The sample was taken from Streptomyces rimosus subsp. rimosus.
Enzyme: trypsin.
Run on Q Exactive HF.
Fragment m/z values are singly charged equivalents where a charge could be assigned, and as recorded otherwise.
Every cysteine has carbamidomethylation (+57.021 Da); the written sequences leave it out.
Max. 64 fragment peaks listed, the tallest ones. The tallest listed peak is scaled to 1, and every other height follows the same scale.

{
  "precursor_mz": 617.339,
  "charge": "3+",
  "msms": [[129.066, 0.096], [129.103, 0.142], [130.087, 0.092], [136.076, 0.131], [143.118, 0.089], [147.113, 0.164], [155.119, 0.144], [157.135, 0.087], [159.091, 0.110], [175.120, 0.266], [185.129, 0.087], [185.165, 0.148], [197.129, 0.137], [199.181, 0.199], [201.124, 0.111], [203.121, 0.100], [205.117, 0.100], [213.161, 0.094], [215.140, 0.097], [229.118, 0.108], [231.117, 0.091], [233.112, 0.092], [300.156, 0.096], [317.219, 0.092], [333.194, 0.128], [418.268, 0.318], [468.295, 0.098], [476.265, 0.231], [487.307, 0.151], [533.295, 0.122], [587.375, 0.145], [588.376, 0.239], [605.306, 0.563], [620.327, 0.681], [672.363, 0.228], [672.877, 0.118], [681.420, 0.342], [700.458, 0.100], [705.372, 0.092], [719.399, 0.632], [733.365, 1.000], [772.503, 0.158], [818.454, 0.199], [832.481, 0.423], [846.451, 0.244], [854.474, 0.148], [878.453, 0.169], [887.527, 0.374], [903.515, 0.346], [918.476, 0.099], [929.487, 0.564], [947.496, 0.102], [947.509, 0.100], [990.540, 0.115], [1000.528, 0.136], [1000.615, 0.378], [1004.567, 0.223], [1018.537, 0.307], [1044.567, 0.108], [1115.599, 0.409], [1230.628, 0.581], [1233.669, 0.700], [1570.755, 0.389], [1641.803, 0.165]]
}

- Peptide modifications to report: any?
  No modification to report.

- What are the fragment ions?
  129.103 [y1-H2O], 130.087 [y1-NH3], 147.113 [y1], 157.135 [int. AL-CO], 185.129 [int. AL], 185.165 [int. LV-CO], 197.129 [int. LT-H2O], 201.124 [y4-NH3++], 213.161 [int. LV], 215.140 [int. LT], 317.219 [y3], 418.268 [y4], 476.265 [b4], 533.295 [y5], 605.306 [b5], 620.327 [y6], 705.372 [a6], 719.399 [y7], 733.365 [b6], 818.454 [a7], 832.481 [y8], 846.451 [b7], 903.515 [y9], 929.487 [b8-H2O], 947.496 [b8], 990.540 [a9], 1000.528 [b9-H2O], 1004.567 [y10], 1018.537 [b9]

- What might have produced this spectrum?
  RFTAEQLTALVSDTGLK
Posterior probability: 99%

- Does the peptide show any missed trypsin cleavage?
  missed=1; after R1.

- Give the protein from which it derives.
  S-adenosyl-L-methionine-dependent methyltransferase (SRIMR7_30545, A0ABY3Z8Y0), residues 179 to 195.

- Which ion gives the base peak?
  Ion b6 is the peak at m/z 733.365: the first 6 residues (RFTAEQ), charge 1+.

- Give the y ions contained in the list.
  y1, y3, y4, y5, y6, y7, y8, y9 and y10.